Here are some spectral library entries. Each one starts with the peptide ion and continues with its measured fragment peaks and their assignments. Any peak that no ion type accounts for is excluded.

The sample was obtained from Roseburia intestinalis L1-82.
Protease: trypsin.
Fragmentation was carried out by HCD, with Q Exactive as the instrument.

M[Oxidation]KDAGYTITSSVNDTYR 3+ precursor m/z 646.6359
[136.076,54] (imm. Y)
[161.092,8] (internal-TS-CO)
[171.076,16] (internal-TS-H2O)
[175.119,28] (y1+)
[187.144,33] (internal-TI-CO)
[189.087,9] (internal-TS)
[215.139,28] (internal-TI)
[265.118,7] (internal-YT)
[276.137,9] (b2+)
[383.166,31] (b7-H2O++)
[392.170,10] (b7++)
[439.231,45] (y3+)
[439.708,8] (b8-H2O++)
[499.238,21] (b9++)
[554.257,21] (y4+)
[618.286,9] (b6-CH4SO+)
[668.300,89] (y5+)
[682.283,30] (b6+)
[719.335,10] (b7-CH4SO+)
[765.323,38] (b7-H2O+)
[767.367,39] (y6+)
[783.334,49] (b7+)
[854.398,78] (y7+)
[896.420,19] (b8+)
[941.434,100] (y8+)
[1042.479,92] (y9+)
Match confidence: 99%

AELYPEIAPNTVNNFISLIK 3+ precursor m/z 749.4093
[173.092,31] (a2+)
[199.108,23] (internal-PE-CO)
[201.087,100] (b2+)
[201.123,8] (internal-TV)
[212.103,19] (internal-PN)
[227.102,65] (internal-PE)
[227.175,6] (internal-LI)
[229.093,10] (internal-NN)
[260.197,9] (y2+)
[286.175,7] (a3+)
[295.140,14] (internal-PNT-H2O)
[313.150,14] (internal-PNT)
[314.171,71] (b3+)
[340.186,51] (internal-PEI)
[376.161,9] (internal-NNF)
[390.166,7] (internal-YPE)
[411.224,25] (internal-PEIA)
[449.240,11] (a4+)
[460.313,23] (y4+)
[477.235,8] (b4+)
[573.396,11] (y5+)
[680.388,10] (y12++)
[720.465,6] (y6+)
[816.414,7] (b7+)
[834.505,9] (y7+)
[887.450,6] (b8+)
[948.551,36] (y8+)
[1047.619,8] (y9+)
[1148.667,6] (y10+)
[1262.710,8] (y11+)
[1342.747,7] (y12-NH3+)
[1359.766,20] (y12+)
[1430.797,6] (y13+)
Match confidence: 99%

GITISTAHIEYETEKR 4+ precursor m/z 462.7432
[136.076,5] (imm. Y)
[143.118,81] (a2+)
[171.113,15] (b2+)
[175.119,12] (y1+)
[187.144,100] (internal-IT-CO)
[197.128,3] (internal-IT-H2O)
[209.103,8] (internal-AH)
[215.139,11] (internal-IT)
[223.155,6] (internal-HI-CO)
[251.150,5] (internal-HI)
[254.150,4] (b3-H2O+)
[267.155,4] (y4++)
[272.160,4] (b3+)
[303.214,17] (y2+)
[310.151,3] (internal-TAH)
[397.183,19] (internal-STAH)
[432.256,4] (y3+)
[488.576,8] (y12+++)
[533.304,11] (y4+)
[602.801,18] (y9++)
[638.319,8] (y10++)
[662.346,6] (y5+)
[688.843,6] (y11++)
[723.354,4] (y12-H2O++)
[732.359,41] (y12++)
[825.409,13] (y6+)
[954.452,28] (y7+)
[1067.536,20] (y8+)
Match confidence: 99%